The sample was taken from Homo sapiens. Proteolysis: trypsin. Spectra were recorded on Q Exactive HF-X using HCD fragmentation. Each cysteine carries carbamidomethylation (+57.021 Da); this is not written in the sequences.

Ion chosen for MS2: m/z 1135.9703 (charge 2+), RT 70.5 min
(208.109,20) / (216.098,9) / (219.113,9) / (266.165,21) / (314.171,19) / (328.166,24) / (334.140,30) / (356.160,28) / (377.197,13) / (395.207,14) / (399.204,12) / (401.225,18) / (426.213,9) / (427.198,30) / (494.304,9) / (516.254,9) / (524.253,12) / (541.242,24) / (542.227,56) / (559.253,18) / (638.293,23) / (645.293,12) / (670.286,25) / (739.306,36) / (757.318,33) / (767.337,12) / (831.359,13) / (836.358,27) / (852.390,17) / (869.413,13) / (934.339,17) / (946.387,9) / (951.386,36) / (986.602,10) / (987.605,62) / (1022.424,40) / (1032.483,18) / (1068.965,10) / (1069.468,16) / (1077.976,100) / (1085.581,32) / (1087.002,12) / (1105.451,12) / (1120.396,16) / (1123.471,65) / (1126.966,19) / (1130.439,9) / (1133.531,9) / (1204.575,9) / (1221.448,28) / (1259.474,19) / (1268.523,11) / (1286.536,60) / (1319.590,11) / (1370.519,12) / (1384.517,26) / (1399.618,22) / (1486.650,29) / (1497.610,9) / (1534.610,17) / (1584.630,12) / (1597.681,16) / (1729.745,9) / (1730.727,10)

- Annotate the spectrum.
  y2+ +DK(+4) 266.165; y3+ +E 395.207; y4+ +E 524.253; y5+ +N 638.293; y6+ +E 767.337; y7+ +S(ph) 934.339; y9+ +AD 1120.396; y10+ +T 1221.448; y11+ +Y 1384.517; y12+ +L 1497.610; y13+ +S 1584.630; b5+ 559.253; y3-H2O+ 377.197; y7-H3PO4+ 836.358; y8-H3PO4+ 951.386; y9-H3PO4+ 1022.424; y10-H3PO4+ 1123.471; y11-H3PO4+ 1286.536; y12-H3PO4+ 1399.618; y13-H3PO4+ 1486.650; y15-H3PO4+ 1729.745; b2-H2O+ 208.109; b3-NH3+ 356.160; b4-H2O+ 426.213; b4-NH3+ 427.198; b5-H2O+ 541.242; b5-NH3+ 542.227; b6-NH3+ 670.286; b7-NH3+ 757.318; b8-H2O+ 869.413; b9-H2O+ 1032.483; b10-H2O+ 1133.531; b11-H2O+ 1204.575; b12-H2O+ 1319.590; precursor-H2O++ 1126.966; internal QS 216.098; internal FA 219.113; internal FAD 334.140

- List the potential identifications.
  QPFADQSLYTADS(ph)ENEEDK(+4), probability 99%

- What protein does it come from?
  Lysine-specific demethylase 7A (KDM7A, Q6ZMT4), residues 592 to 610.